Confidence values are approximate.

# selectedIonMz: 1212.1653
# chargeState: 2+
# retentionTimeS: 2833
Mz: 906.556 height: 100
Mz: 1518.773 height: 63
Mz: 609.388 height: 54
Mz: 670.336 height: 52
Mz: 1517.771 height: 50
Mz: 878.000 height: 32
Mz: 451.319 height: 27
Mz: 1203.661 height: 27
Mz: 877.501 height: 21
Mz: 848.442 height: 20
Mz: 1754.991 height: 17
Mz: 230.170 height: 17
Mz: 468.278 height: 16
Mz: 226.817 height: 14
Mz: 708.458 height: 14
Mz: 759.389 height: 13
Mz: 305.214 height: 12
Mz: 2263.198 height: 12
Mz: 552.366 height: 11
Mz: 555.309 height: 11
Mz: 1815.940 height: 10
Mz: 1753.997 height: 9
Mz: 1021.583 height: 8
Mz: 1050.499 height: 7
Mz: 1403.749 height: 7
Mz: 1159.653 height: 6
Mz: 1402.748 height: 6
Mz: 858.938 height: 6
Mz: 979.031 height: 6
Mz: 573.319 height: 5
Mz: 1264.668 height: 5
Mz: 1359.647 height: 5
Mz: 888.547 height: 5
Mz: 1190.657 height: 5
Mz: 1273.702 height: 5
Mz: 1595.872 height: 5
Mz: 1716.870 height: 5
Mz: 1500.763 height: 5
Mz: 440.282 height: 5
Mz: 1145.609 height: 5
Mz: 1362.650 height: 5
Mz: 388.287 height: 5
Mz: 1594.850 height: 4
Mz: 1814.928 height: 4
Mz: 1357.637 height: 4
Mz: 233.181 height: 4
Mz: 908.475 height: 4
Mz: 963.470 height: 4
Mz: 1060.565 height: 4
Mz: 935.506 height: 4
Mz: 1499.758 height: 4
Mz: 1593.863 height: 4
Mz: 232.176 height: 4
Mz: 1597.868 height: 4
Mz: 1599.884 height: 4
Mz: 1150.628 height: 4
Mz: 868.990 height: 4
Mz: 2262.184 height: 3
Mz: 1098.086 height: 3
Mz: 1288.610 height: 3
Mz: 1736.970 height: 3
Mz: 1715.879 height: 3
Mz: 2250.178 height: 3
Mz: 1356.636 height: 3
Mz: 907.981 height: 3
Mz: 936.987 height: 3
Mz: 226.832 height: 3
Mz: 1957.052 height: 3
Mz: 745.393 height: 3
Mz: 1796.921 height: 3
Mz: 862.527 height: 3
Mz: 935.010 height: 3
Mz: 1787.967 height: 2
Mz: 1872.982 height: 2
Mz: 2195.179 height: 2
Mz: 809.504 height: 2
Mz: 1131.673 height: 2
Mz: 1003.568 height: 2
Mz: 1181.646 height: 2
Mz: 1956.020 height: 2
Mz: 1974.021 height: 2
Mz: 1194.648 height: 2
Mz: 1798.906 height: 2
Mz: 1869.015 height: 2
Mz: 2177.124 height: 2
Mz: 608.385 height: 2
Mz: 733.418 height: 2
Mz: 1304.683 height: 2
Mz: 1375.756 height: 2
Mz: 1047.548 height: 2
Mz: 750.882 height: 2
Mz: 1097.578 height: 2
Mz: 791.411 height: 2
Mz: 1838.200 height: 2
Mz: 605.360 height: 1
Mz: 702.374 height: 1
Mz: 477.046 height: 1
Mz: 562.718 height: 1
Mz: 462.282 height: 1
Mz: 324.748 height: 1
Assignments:
- y_1, 451.319
- y_2, 552.366
- y_3, 609.388
- y_4, 708.458
- y_5, 809.504
- y_6, 906.556
- y_7, 1021.583
- y_8, 1150.628
- y_9, 1264.668
- y_11, 1753.997
- y_11++, 877.501
- y_12, 1869.015
- y_12++, 935.010
- b_1, 468.278
- b_2, 555.309
- b_3, 670.336
- b_5, 1159.653
- b_6, 1273.702
- b_7, 1402.748
- b_8, 1517.771
- b_8++, 759.389
- b_10, 1715.879
- b_11, 1814.928
- b_11++, 907.981
- y_6-H2O, 888.547
- y_7-H2O, 1003.568
- y_11-NH3, 1736.970
- y_11-NH3++, 868.990
- b_8-H2O, 1499.758
- b_8-NH3++, 750.882
- b_11-H2O, 1796.921
- a_1, 440.282
- internal-N[Deamidated]GK[TMTpro], 605.360
- internal-GK[TMTpro]NE, 733.418
- whole tag, 305.214
- y_11++ iso1, 878.000
- b_11++ iso1, 908.475
- y_12++ iso1, 935.506
- b_7 iso1, 1403.749
- b_8-H2O iso1, 1500.763
- b_8 iso1, 1518.773
- b_10 iso1, 1716.870
- y_11 iso1, 1754.991
- b_11 iso1, 1815.940
Sequence: [TMTpro]-YSN[Deamidated]GK[TMTpro]NEDPTVGTK[TMTpro]
Probability correct: 99%
Modifications: a TMTpro tag on the N-terminus, deamidation on N3, a TMTpro tag on K5 and a TMTpro tag on K14
Mass error: -0.0 ppm
Intensity explained: 71%
Bond coverage: 12 of 13
From protein: Major outer membrane protein (Bd0427, Q6MQN4)
Position in protein: 136-149
Order not shown by the fragments: G4-K5

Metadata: The protease used was trypsin. Spectra were acquired on Orbitrap Fusion Lumos.